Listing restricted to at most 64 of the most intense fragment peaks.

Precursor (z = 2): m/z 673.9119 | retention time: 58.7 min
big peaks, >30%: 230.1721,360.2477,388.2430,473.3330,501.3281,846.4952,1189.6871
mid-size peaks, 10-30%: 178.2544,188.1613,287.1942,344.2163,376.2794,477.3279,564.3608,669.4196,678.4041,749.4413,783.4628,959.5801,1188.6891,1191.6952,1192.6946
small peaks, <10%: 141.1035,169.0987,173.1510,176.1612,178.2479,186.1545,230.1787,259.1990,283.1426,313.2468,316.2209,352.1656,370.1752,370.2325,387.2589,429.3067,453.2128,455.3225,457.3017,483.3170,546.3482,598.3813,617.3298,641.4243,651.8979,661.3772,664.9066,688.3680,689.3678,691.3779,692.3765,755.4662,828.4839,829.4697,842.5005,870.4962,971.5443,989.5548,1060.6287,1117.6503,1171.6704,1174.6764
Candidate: [+229.1629]-GTLPANSTK[+229.1629]
Match confidence: high
Modified residues: a TMT 6/10/11-plex tag on the N-terminus and a TMT 6/10/11-plex tag on K9
Elemental formula: C53[13C]8H105N13[15N]2O18
Intensity explained: 74%
Backbone bonds with an ion: 8 of 8
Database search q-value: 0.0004
From protein: Peptidase T (pepT, B8G1J0)
Protein positions: 59-67
Precursor neutral mass: 1345.809 Da
Stretches of unproven order: none
Peak assignments: 141.10 (internal PA-CO), 169.10 (internal PA), 230.17 (intact tag), 259.20 (a1), 283.14 (internal PAN), 287.19 (b1), 360.25 (a2), 370.18 (internal PANS), 370.23 (b2-H2O), 376.28 (y1), 388.24 (b2), 473.33 (a3), 477.33 (y2), 483.32 (b3-H2O), 501.33 (b3), 546.35 (y3-H2O), 564.36 (y3), 598.38 (b4), 641.42 (a5), 661.38 (y4-NH3), 664.91 (precursor-H2O++), 669.42 (b5), 678.40 (y4), 749.44 (y5), 755.47 (a6), 783.46 (b6), 828.48 (y6-H2O), 829.47 (y6-NH3), 842.50 (a7), 846.50 (y6), 870.50 (b7), 959.58 (y7), 971.54 (b8), 1060.63 (y8)

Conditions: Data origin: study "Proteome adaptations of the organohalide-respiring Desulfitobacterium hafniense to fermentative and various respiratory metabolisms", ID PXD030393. Species of origin: Desulfitobacterium hafniense DCB-2. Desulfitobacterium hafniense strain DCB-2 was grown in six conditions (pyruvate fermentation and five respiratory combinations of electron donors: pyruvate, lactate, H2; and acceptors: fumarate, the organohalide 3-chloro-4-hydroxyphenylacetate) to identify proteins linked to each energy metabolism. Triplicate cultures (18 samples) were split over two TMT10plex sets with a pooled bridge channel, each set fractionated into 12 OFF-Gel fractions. Conditions of this sample: strain: DCB-2; material: cells; extract: OFF-Gel peptide fraction; fraction: 12. Peptides were generated by digestion with trypsin. Acquisition details: instrument Orbitrap Fusion Lumos, fragmentation HCD.